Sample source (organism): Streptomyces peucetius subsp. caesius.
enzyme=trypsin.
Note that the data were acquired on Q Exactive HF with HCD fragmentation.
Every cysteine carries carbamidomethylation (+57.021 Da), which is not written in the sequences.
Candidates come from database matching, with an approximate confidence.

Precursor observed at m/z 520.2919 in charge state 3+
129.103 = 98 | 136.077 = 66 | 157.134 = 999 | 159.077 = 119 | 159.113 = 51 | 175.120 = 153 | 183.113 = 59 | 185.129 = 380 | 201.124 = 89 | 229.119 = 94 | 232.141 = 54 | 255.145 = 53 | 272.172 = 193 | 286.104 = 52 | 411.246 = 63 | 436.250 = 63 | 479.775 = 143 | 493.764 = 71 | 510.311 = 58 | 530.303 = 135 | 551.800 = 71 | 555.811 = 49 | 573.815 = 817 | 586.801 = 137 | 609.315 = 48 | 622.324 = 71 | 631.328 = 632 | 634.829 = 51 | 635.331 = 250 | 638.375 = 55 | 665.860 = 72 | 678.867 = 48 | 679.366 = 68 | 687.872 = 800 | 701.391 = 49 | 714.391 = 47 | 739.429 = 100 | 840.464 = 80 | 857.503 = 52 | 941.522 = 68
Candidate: ALLDSTTTTQVRPR (0.99)
Mass error: +4.1 ppm | Share of listed intensity explained: 79% | Bond coverage: 8 of 13 | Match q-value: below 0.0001 | Neutral mass: 1557.854 Da
Explained peaks:
a_2+	157.13
y_10++	573.82
y_12++	687.87
y_11++	631.33
b_2+	185.13
y_2+	272.17
y_1+	175.12
y_8++	479.78
y_9++	530.30
y_6-NH3+	739.43
int LD	229.12
int LD-CO	201.12
y_7-NH3+	840.46
y_11-H2O++	622.32
y_12-NH3++	679.37
y_8-NH3+	941.52
y_3-NH3+	411.25
y_4-NH3+	510.31
y_5-NH3+	638.38
y_2-NH3+	255.15
y_7+	857.50
y_12-H2O++	678.87